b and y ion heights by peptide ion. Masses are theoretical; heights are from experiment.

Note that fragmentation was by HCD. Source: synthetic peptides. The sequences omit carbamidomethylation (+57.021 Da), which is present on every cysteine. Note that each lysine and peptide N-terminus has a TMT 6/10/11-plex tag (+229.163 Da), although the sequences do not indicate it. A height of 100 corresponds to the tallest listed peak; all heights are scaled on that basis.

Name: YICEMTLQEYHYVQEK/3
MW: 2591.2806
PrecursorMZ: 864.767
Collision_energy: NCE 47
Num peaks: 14
376.276 73 y1
393.234 100 b1
505.318 27 y2
506.318 72 b2
633.377 24 y3
666.348 48 b3
732.445 17 y4
795.391 90 b4
895.509 11 y5
899.456 4 y12^2
926.431 38 b5
1027.479 25 b6
1140.563 4 b7
1268.622 4 b8

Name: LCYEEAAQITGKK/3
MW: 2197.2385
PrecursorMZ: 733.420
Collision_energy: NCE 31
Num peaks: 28
343.254 58 b1
367.270 8 y2^2
376.276 43 y1
395.781 26 y3^2
446.305 53 y4^2
502.847 33 y5^2
503.285 27 b2
566.876 38 y6^2
602.395 26 y7^2
637.913 42 y8^2
666.348 21 b3
702.435 35 y9^2
766.956 27 y10^2
790.555 52 y3
795.391 35 b4
848.488 37 y11^2
891.603 100 y4
911.992 42 b12^2
924.433 59 b5
928.503 98 y12^2
995.471 40 b6
1004.687 36 y5
1066.508 53 b7
1132.745 13 y6
1194.566 47 b8
1203.782 13 y7
1274.820 6 y8
1408.698 8 b10

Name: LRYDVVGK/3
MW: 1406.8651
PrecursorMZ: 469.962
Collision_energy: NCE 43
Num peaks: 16
250.181 17 b2^2
331.713 2 b3^2
343.254 9 b1
376.276 10 y1
389.226 100 b4^2
433.297 58 y2
438.761 4 b5^2
488.295 2 b6^2
499.355 2 b2
532.366 24 y3
631.434 14 y4
662.419 2 b3
746.461 2 y5
777.446 14 b4
876.514 4 b5
909.524 1 y6